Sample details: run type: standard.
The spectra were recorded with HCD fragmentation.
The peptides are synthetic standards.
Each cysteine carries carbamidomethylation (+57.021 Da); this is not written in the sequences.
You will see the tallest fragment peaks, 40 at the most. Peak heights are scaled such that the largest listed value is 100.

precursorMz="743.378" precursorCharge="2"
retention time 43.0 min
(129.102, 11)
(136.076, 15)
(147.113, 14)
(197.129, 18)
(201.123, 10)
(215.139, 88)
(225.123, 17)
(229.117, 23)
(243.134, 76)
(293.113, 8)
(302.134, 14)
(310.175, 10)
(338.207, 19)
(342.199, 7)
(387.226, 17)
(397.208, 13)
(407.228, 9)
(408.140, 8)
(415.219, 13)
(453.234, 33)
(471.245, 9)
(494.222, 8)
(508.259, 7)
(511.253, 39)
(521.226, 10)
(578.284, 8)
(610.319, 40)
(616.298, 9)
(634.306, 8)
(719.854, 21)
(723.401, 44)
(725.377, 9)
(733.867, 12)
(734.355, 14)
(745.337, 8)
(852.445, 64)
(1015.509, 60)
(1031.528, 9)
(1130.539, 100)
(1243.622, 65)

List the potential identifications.
ELLDYELVNSYK
Confidence: 0.99

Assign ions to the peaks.
ion	m/z
y1	147.113
y2	310.175
y3	397.208
y4	511.253
y5	610.319
y6	723.401
y7	852.445
y8	1015.509
y8(2+)	508.259
y9	1130.539
y10	1243.622
b2	243.134
b4	471.245
b5	634.306
y1-H2O	129.102
y4-NH3	494.222
b2-H2O	225.123
b3-H2O	338.207
b4-H2O	453.234
b5-H2O	616.298
b6-H2O	745.337
a2	215.139
int. LD-CO	201.123
int. LD	229.117
int. YE	293.113
int. DYE	408.140
int. LDYE	521.226
Imm-Y	136.076

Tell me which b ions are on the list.
b2, b4 and b5.

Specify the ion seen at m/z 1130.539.
Ion y9 is the peak at m/z 1130.539: the last 9 residues (DYELVNSYK), charge 1+.